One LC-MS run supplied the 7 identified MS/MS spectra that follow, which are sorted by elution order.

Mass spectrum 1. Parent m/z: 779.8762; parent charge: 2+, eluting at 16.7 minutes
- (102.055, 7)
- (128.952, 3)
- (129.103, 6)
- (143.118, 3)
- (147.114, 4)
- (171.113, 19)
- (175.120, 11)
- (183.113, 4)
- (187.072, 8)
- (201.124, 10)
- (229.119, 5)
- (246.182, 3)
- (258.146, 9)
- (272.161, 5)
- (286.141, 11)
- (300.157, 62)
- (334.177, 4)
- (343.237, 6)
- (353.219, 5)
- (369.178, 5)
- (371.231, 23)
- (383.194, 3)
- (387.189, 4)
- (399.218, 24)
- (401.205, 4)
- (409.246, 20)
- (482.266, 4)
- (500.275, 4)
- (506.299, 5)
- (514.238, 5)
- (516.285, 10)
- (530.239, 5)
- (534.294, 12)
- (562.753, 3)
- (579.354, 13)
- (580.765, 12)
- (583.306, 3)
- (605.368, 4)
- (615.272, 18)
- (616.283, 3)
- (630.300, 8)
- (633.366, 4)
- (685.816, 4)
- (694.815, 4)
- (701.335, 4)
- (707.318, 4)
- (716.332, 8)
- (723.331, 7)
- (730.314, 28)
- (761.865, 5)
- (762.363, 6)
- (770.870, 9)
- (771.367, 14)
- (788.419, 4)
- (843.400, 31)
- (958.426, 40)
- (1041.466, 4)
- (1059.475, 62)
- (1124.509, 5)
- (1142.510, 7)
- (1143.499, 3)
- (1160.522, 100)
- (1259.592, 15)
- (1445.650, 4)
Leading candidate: LGEVTTDLDTDSHR
Estimated confidence: confident
Error: +6.9 ppm
Explained intensity: 55%
Labelled peaks:
175.120,y1
514.238,y4
730.314,y6
843.400,y7
958.426,y8
1059.475,y9
530.239,y9 2+
580.765,y10 2+
1259.592,y11
630.300,y11 2+
694.815,y12 2+
1445.650,y13
723.331,y13 2+
171.113,b2
300.157,b3
500.275,b5
1041.466,y9-H2O
1143.499,y10-NH3
685.816,y12-H2O 2+
482.266,b5-H2O
583.306,b6-H2O
143.118,a2
272.161,a3
770.870,p-H2O 2+
771.367,p-NH3 2+
183.113,internal VT-H2O
187.072,internal GE
201.124,internal VT
229.119,internal EV
286.141,internal GEV
387.189,internal GEVT
102.055,immonium E

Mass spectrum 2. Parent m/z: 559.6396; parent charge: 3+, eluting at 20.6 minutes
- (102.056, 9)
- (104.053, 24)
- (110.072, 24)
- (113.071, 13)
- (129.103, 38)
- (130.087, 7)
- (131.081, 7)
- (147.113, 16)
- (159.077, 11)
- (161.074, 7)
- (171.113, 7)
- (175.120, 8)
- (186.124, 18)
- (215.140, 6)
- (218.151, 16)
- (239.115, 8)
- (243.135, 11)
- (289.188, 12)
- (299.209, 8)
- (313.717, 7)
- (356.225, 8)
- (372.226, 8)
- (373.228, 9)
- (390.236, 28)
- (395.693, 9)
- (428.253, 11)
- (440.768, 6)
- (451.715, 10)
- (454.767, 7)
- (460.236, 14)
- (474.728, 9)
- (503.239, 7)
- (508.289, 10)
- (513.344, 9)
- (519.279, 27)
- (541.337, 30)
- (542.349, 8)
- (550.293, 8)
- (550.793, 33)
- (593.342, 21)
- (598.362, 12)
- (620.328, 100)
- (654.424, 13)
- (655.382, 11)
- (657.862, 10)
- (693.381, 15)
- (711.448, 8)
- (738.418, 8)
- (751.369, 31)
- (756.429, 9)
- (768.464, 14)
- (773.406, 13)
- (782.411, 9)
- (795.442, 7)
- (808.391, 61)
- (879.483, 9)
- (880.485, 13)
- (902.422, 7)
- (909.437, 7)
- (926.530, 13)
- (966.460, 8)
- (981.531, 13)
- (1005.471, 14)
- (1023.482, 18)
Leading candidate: IGKLEIGGTGMTETAAK
Estimated confidence: confident
Error: +9.2 ppm
Explained intensity: 70%
Labelled peaks:
147.113,y1
218.151,y2
289.188,y3
390.236,y4
519.279,y5
620.328,y6
751.369,y7
808.391,y8
909.437,y9
966.460,y10
1023.482,y11
460.236,y14 3+
782.411,y16 2+
171.113,b2
299.209,b3
541.337,b5
654.424,b6
711.448,b7
356.225,b7 2+
768.464,b8
926.530,b10
129.103,y1-H2O
130.087,y1-NH3
372.226,y4-H2O
395.693,y8-H2O 2+
474.728,y10-H2O 2+
1005.471,y11-H2O
503.239,y11-H2O 2+
773.406,y16-H2O 2+
454.767,b10-H2O 2+
513.344,a5
131.081,internal GT-CO
159.077,internal GT
186.124,internal GK
215.140,internal LE-CO
243.135,internal LE
428.253,internal GKLE
102.056,immonium E
104.053,immonium M

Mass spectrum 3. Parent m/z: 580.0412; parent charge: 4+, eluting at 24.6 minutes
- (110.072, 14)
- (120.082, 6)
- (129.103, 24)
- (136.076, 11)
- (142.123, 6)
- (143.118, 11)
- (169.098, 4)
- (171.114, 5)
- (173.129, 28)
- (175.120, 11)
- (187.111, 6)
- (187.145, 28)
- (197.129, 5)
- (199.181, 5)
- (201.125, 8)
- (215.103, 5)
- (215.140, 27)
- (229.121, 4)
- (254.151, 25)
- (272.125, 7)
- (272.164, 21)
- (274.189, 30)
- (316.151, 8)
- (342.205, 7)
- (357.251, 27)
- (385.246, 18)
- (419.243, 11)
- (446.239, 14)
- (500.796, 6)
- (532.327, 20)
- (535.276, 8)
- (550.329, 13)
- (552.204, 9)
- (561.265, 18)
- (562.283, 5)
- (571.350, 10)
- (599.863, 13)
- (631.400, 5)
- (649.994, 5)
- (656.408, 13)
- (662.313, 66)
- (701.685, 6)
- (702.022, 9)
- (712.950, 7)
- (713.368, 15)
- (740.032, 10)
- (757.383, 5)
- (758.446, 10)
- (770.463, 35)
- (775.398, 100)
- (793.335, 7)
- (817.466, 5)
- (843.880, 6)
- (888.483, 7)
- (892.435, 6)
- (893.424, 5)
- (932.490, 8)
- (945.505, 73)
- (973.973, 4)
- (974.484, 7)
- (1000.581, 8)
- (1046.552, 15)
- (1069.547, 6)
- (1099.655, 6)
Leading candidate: VDGVYDKDPMKHDDAVLFPR
Estimated confidence: confident
Error: +6.4 ppm
Explained intensity: 20%
Labelled peaks:
175.120,y1
419.243,y3
532.327,y4
631.400,y5
817.466,y7
932.490,y8
1069.547,y9
535.276,y9 2+
713.368,y12 2+
892.435,y15 2+
973.973,y16 2+
701.685,y18 3+
740.032,y19 3+
215.103,b2
272.125,b3
843.880,b15 2+
893.424,b16 2+
187.111,a2
110.072,immonium H
120.082,immonium F
136.076,immonium Y
702.022,y18 3+ iso1
Looks chimeric with: LTGILTDGDVR, 2+, precursor 580.32. Ions: b2 215.140, b3 272.164, y2 274.189, b4 385.246, y4 446.239, y5 561.265, y6 662.313, y7 775.398, y8 888.483, y9 945.505, y10 1046.552

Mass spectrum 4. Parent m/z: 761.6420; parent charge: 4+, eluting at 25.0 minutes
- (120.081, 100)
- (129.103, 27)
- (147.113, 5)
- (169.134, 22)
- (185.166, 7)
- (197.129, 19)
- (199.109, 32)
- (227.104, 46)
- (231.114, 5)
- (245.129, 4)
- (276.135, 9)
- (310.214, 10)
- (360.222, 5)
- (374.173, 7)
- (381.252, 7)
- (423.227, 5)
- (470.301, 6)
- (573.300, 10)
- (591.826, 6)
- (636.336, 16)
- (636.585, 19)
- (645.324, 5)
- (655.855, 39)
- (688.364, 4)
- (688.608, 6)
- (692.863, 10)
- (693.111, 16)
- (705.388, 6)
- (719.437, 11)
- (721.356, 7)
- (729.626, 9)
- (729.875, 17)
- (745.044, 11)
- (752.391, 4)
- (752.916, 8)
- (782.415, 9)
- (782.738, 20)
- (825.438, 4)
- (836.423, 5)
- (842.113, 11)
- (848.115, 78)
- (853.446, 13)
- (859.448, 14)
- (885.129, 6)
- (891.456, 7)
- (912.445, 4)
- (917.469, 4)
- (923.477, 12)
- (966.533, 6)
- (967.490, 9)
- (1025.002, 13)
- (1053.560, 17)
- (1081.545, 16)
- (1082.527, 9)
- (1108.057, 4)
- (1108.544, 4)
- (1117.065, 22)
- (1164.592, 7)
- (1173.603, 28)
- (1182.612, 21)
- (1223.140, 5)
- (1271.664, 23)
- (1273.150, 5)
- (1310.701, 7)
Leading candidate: GAFPEPVLALDTDYRTDGKYDHHKVAK
Estimated confidence: fairly confident
Error: +6.2 ppm
Explained intensity: 73%
Labelled peaks:
147.113,y1
719.437,y6
360.222,y6 2+
591.826,y10 2+
859.448,y14 2+
573.300,y14 3+
967.490,y16 2+
645.324,y16 3+
1025.002,y17 2+
1081.545,y18 2+
721.356,y18 3+
1117.065,y19 2+
745.044,y19 3+
1173.603,y20 2+
782.738,y20 3+
1223.140,y21 2+
1271.664,y22 2+
848.115,y22 3+
923.477,y24 3+
692.863,y24 4+
729.626,y25 4+
276.135,b3
129.103,y1-H2O
1108.057,y19-H2O 2+
1108.544,y19-NH3 2+
1164.592,y20-H2O 2+
169.134,internal PV-CO
197.129,internal PV
199.109,internal PE-CO
227.104,internal PE
245.129,internal FP
310.214,internal PVL
374.173,internal FPE
381.252,internal PVLA
423.227,internal PEPV
120.081,immonium F
693.111,y24 4+ iso1
729.875,y25 4+ iso1

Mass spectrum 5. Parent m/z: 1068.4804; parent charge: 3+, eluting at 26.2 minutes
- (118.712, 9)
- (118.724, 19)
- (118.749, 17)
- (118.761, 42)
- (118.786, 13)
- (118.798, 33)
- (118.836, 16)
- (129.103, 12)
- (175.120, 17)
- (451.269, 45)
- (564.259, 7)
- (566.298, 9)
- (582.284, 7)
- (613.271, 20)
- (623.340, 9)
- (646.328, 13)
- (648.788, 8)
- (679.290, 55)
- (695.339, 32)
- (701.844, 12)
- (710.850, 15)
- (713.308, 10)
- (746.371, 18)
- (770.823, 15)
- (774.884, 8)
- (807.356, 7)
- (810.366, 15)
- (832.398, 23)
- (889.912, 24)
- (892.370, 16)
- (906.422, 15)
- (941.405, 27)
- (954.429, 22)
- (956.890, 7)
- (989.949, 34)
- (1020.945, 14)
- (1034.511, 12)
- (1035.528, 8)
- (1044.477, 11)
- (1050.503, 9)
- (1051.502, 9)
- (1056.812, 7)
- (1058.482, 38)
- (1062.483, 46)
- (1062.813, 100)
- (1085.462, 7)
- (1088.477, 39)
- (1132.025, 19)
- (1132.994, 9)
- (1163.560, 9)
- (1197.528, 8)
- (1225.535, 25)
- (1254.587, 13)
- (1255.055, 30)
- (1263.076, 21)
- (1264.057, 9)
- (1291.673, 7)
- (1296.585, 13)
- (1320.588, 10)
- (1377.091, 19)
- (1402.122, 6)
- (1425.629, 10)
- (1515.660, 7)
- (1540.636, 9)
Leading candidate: MRFEDQVKEKEAGDDEAHFMDEDYLR
Estimated confidence: confident
Error: +6.9 ppm
Explained intensity: 78%
Labelled peaks:
175.120,y1
451.269,y3
566.298,y4
695.339,y5
810.366,y6
941.405,y7
1088.477,y8
1225.535,y9
613.271,y9 2+
1296.585,y10
648.788,y10 2+
1425.629,y11
713.308,y11 2+
1540.636,y12
770.823,y12 2+
892.370,y15 2+
956.890,y16 2+
1020.945,y17 2+
1085.462,y18 2+
1263.076,y21 2+
1320.588,y22 2+
564.259,b4
679.290,b5
807.356,b6
906.422,b7
1034.511,b8
1163.560,b9
582.284,b9 2+
1291.673,b10
646.328,b10 2+
710.850,b11 2+
746.371,b12 2+
774.884,b13 2+
832.398,b14 2+
889.912,b15 2+
954.429,b16 2+
989.949,b17 2+
1058.482,b18 2+
1132.025,b19 2+
1197.528,b20 2+
1255.055,b21 2+
1377.091,b23 2+
701.844,b11-H2O 2+
1062.483,p-H2O 3+
1062.813,p-NH3 3+

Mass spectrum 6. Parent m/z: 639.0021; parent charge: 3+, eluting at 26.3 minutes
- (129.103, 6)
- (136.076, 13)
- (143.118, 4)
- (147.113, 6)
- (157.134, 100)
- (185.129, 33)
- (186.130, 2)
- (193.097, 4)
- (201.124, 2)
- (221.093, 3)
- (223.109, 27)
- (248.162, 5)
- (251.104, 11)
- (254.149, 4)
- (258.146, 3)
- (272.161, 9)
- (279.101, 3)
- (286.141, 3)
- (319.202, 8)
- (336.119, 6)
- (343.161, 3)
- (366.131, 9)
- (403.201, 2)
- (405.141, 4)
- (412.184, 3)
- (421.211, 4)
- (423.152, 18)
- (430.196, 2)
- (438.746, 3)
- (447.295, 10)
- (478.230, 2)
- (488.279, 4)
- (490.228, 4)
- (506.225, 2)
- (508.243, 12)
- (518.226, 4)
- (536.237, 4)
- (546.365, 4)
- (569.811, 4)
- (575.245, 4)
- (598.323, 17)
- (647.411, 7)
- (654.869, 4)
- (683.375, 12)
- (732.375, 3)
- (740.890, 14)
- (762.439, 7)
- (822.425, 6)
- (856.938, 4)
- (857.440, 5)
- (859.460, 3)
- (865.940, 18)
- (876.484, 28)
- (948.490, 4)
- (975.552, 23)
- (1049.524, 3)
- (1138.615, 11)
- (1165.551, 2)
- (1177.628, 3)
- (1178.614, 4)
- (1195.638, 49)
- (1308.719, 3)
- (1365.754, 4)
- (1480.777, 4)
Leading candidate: AISYDGIGYVNDTVKATK
Estimated confidence: confident
Error: +5.7 ppm
Explained intensity: 90%
Labelled peaks:
147.113,y1
248.162,y2
319.202,y3
447.295,y4
546.365,y5
647.411,y6
762.439,y7
876.484,y8
438.746,y8 2+
975.552,y9
488.279,y9 2+
1138.615,y10
569.811,y10 2+
1195.638,y11
598.323,y11 2+
1308.719,y12
654.869,y12 2+
1365.754,y13
683.375,y13 2+
1480.777,y14
740.890,y14 2+
822.425,y15 2+
865.940,y16 2+
185.129,b2
272.161,b3
129.103,y1-H2O
859.460,y8-NH3
1177.628,y11-H2O
1178.614,y11-NH3
732.375,y14-NH3 2+
856.938,y16-H2O 2+
254.149,b3-H2O
157.134,a2
193.097,internal GY-CO
201.124,internal IS
221.093,internal GY
223.109,internal SY-CO
251.104,internal SY
279.101,internal YD
286.141,internal DGI
336.119,internal YDG
343.161,internal DGIG
366.131,internal SYD
423.152,internal SYDG
430.196,internal VNDT
136.076,immonium Y
186.130,b2 iso1
857.440,y16-H2O 2+ iso1

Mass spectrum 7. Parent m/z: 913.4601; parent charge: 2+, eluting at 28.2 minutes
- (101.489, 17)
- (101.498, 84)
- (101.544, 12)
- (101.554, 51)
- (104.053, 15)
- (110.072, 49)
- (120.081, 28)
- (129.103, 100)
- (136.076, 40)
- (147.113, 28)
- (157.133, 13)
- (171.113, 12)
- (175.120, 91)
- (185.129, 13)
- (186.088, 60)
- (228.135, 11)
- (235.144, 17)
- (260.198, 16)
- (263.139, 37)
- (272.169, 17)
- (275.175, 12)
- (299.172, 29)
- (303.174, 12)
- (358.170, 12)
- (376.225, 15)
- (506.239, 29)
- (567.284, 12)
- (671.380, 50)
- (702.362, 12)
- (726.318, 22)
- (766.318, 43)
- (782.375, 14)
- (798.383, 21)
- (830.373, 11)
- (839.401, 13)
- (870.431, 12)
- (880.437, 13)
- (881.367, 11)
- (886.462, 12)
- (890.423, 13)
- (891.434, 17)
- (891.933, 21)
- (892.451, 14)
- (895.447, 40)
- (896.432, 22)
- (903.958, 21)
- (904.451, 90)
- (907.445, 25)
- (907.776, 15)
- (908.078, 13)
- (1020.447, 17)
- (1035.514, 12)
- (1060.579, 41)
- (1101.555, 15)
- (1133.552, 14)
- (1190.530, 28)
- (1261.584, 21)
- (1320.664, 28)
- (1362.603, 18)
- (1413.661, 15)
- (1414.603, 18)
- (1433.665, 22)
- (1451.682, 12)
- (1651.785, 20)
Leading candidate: VYIATAGIRDMEMAER
Estimated confidence: fairly confident
Error: +10.6 ppm
Explained intensity: 35%
Labelled peaks:
175.120,y1
506.239,y4
766.318,y6
782.375,y14 2+
263.139,b2
376.225,b3
1060.579,b10
1320.664,b12
1451.682,b13
1651.785,b15
358.170,y3-NH3
1190.530,y10-NH3
1261.584,y11-NH3
1362.603,y12-NH3
235.144,a2
904.451,p-H2O 2+
104.053,immonium M
136.076,immonium Y

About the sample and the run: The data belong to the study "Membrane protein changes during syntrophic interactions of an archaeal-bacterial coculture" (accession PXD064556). Organisms in this study: Nitratidesulfovibrio vulgaris str. Hildenborough and Methanococcus maripaludis S2. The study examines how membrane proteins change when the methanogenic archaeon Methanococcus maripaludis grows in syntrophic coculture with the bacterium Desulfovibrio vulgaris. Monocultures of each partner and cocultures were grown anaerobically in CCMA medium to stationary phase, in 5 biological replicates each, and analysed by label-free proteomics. Conditions of this sample: material: whole cells; medium: CCMA medium, anaerobic, 37 °C; time: stationary phase. Digest: trypsin. The spectra come from Orbitrap Exploris 480, and fragmentation was by HCD.